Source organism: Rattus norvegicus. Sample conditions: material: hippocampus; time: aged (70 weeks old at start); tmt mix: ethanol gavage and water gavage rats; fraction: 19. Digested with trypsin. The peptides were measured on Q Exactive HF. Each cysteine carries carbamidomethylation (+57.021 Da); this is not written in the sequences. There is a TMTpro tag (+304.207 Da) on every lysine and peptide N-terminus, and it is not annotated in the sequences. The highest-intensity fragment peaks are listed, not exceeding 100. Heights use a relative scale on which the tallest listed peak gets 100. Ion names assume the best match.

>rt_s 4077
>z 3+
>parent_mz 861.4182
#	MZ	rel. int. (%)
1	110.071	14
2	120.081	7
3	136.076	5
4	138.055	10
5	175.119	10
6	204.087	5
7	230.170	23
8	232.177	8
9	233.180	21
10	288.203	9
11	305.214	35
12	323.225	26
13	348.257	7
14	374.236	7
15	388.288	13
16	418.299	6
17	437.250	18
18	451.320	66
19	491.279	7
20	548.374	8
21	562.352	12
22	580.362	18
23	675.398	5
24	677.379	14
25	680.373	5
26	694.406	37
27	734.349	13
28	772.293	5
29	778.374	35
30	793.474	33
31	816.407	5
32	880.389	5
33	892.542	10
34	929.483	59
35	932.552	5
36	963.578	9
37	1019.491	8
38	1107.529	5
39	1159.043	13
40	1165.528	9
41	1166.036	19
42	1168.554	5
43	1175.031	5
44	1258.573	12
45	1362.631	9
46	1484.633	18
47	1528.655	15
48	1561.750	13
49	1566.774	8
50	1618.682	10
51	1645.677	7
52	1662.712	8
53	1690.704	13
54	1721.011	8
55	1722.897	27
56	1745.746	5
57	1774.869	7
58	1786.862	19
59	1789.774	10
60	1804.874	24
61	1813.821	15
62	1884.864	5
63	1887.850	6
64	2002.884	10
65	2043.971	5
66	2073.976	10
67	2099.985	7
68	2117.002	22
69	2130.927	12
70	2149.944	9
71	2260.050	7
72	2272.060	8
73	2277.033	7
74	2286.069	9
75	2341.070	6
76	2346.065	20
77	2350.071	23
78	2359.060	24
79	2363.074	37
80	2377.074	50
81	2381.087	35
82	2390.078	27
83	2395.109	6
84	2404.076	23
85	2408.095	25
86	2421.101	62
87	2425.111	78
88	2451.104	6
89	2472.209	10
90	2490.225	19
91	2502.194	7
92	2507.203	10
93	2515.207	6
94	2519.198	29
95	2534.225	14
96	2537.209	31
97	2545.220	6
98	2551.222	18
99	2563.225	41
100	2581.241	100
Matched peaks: nothing assigned
Best candidate: unidentified
Precursor neutral mass: 2581.233 Da